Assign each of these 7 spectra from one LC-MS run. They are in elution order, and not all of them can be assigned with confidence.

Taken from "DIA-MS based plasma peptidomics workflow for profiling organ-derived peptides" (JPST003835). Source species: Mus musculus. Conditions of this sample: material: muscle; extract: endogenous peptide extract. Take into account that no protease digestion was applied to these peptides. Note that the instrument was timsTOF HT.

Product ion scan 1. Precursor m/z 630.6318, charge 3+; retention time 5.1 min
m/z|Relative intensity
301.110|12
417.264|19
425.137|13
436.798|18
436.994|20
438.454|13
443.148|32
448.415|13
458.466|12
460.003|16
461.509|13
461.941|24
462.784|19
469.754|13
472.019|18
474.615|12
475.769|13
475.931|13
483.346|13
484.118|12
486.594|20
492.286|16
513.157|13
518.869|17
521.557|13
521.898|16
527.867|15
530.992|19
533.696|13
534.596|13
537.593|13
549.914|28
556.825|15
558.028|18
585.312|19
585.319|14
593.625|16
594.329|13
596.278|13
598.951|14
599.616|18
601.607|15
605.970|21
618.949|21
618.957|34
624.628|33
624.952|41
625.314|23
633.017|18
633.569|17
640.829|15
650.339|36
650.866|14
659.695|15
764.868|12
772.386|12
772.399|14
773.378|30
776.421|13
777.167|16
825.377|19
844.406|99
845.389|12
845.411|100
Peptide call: SDGSNMEGESSYSKRKK
Match confidence: 0.80
Lower-ranked matches: anything else (0.20)
Observed mass: 1888.874 Da
Fragment annotation:
b5-H2O 443.15
y8++ 492.29
y10++ 585.32
parent-H2O+++ 624.63
parent-NH3+++ 624.95
y11-H2O++ 640.83
y13++ 772.39
y15++ 844.41

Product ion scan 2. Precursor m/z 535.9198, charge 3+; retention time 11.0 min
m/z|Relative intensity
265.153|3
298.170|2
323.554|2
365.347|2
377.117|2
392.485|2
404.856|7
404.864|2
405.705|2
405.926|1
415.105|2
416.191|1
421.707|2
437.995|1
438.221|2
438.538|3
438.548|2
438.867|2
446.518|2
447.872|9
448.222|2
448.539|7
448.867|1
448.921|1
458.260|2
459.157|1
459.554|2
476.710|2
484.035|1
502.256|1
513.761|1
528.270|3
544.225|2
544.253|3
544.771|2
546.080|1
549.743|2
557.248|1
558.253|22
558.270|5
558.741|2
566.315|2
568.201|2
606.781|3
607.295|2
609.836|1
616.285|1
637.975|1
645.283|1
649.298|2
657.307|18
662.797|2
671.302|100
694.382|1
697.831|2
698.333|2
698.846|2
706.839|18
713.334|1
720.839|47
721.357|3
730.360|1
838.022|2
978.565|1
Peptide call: SRGHMSRSSEPEVF
Match confidence: 0.90
Lower-ranked matches: none
PTMs: none
Taxon: Mus musculus
Observed mass: 1604.738 Da
Fragment annotation:
y2 265.15
b4 438.22
b10-NH3++ 549.74
b10++ 558.25
b11++ 606.78
b12++ 671.30
b13++ 720.84

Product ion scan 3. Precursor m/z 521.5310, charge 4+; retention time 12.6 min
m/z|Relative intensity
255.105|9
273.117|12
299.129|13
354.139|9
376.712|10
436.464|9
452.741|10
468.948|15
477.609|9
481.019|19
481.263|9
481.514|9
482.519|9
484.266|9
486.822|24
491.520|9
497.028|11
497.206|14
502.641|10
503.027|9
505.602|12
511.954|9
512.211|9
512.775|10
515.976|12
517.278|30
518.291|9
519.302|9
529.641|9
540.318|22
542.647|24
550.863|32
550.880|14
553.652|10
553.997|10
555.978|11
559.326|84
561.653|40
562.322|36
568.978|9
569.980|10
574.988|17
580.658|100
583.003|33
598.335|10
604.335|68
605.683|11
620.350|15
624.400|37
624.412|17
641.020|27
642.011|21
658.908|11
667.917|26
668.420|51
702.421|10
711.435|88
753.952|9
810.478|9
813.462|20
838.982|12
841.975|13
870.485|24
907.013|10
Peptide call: GSQAGGGM[+15.9949]SSFKTRVKSRIL
Match confidence: 0.90
Lower-ranked matches: none
PTMs: oxidation on M8
Taxon: Mus musculus
Observed mass: 2082.095 Da
Fragment annotation:
b3-H2O 255.11
b3 273.12
y8++ 486.82
b7-H2O 497.21
parent-NH3++++ 517.28
y14+++ 542.65
y9++ 550.86
y15+++ 561.65
y16+++ 580.66
y17+++ 604.34
y10++ 624.40
y11-H2O++ 658.91
y11++ 667.92
y12-H2O++ 702.42
y12++ 711.44
y14++ 813.46
y15++ 841.98
y16++ 870.49

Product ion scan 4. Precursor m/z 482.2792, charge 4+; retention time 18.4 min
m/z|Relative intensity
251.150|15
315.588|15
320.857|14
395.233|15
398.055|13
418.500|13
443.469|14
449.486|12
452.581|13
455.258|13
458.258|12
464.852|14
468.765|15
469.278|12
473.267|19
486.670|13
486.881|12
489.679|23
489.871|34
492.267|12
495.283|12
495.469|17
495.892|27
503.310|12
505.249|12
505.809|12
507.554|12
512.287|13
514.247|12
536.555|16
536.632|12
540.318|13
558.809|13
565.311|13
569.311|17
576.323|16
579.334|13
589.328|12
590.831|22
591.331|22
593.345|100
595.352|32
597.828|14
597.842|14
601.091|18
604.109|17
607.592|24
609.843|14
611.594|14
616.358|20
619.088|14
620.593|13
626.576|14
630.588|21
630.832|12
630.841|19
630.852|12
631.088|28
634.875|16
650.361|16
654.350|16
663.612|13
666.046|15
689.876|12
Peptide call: PDKKIYHLCIVNLVIGT
Match confidence: 0.35
Lower-ranked matches: anything else (0.65)
Observed mass: 1925.088 Da
Fragment annotation:
b4 469.28
y11++ 591.33
b10-NH3++ 597.83
y6 616.36

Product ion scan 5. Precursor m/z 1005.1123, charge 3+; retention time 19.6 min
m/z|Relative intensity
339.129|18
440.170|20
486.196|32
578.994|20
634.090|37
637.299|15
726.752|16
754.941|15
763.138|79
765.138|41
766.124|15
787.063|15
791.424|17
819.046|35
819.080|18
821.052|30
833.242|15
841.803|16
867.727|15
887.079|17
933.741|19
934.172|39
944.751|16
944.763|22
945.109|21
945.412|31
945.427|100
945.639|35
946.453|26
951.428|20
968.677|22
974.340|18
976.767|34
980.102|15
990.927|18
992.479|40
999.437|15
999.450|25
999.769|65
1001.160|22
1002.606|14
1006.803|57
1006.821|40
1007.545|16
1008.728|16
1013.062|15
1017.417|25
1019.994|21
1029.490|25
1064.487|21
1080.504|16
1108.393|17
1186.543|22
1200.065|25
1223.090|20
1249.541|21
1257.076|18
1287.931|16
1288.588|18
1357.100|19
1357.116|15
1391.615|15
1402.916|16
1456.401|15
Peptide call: not identified
Observed mass: 3012.315 Da

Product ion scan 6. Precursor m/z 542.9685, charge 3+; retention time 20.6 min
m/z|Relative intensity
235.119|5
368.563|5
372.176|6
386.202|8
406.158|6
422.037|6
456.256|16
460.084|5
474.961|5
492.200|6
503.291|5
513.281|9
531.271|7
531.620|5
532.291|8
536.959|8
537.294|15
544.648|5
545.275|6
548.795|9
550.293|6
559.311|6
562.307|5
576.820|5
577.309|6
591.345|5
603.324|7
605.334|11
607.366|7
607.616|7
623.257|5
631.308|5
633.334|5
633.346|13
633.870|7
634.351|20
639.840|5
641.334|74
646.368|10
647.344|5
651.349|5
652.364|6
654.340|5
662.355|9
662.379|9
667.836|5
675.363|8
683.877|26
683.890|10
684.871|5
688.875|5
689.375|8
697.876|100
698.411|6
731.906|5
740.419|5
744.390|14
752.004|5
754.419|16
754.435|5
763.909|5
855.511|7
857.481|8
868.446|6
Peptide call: ANLSKHPKFEEILT
Match confidence: 0.90
Lower-ranked matches: none
PTMs: none
Taxon: Mus musculus
Observed mass: 1625.884 Da
Fragment annotation:
internal HP 235.12
internal EEI 372.18
b4 386.20
b9-H2O++ 503.29
parent-H2O+++ 536.96
parent-NH3+++ 537.29
y9-NH3++ 548.80
b10++ 576.82
internal PKFEE 631.31
b6-H2O 633.35
b11++ 641.33
b6 651.35
b12-H2O++ 688.88
b12-NH3++ 689.38
b12++ 697.88
internal PKFEEI 744.39
b13++ 754.42

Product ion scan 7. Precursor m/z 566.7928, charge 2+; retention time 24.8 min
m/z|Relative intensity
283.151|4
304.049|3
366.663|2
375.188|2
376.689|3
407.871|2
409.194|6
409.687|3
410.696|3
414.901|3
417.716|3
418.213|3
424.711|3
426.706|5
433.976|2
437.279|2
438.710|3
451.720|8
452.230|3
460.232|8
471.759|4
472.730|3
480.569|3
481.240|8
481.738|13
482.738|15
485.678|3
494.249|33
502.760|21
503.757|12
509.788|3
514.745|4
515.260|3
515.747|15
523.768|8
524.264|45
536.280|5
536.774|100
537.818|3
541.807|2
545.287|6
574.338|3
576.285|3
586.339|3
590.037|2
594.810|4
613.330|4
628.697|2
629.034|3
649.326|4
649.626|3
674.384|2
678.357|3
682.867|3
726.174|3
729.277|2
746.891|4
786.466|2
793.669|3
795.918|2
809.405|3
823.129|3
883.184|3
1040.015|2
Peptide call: unidentified
Observed mass: 1131.571 Da